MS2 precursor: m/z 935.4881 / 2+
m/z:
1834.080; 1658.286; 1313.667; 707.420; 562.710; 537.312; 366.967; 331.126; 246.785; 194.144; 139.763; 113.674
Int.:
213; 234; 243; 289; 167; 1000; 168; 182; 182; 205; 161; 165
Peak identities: 537.312 is y5+; 707.420 is y7+ +GI; 1313.667 is y13+; 331.126 is b3+ +DNT
Sequences that fit:
* DNTLLGSFSLDGIPPAPR [0.60]
* something else [0.40]
Precursor neutral mass: 1868.962 Da

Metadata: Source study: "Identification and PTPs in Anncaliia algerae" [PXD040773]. The sample was sourced from Anncaliia algerae. Sample conditions: material: purified polar tubes from germinated spores; extract: total extract: 2.5% SDS with 100 mM DTT. enzyme=trypsin. Spectra from Q Exactive HF, fragmentation method HCD.